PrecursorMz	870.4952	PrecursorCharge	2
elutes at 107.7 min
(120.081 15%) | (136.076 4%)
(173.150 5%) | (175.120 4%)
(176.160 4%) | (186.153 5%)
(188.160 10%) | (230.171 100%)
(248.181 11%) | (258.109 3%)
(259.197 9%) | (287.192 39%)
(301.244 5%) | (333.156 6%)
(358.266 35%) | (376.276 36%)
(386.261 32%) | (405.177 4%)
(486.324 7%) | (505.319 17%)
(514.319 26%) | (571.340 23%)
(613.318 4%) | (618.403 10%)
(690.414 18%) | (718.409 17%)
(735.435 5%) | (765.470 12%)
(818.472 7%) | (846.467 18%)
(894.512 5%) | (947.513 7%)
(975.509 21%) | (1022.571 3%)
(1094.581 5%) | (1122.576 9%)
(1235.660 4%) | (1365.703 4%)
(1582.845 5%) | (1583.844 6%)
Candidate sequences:
- (tmt)-GVQGFQEFLEK(tmt) 0.99
Elemental formula: C75[13C]8H128N16[15N]2O22
Monoisotopic mass: 1738.9660 Da
Precursor error: +5.7 ppm
Share of listed intensity explained: 87%
Species: Mus musculus
Order taken from the database: none
Marked peaks: intact tag (230.171), b_1 (287.192), y_1 (376.276), a_2 (358.266), b_2 (386.261), b_3 (514.319), b_4 (571.340), b_7 (975.509), b_6 (846.467), a_5 (690.414), y_2 (505.319), b_5 (718.409), immonium F (120.081), y_4 (765.470), y_3 (618.403), b_8 (1122.576), a_1 (259.197), a_7 (947.513), a_6 (818.472), a_3 (486.324), QGF internal (333.156), a_8 (1094.581), y_5 (894.512), FQE internal (405.177), b_9 (1235.660), y_6 (1022.571), QE internal (258.109)

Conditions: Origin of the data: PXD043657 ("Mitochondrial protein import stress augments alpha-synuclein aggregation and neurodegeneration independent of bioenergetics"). The sample is from Mus musculus. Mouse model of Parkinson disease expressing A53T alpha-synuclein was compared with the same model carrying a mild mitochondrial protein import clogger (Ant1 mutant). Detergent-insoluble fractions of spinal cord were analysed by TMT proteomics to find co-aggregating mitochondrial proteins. Conditions of this sample: material: spinal cord, Triton X-100 insoluble fraction; extract: 0.5% Triton X-100 insoluble fraction. The sample was digested using trypsin. Instrument for these spectra: Orbitrap Fusion Lumos.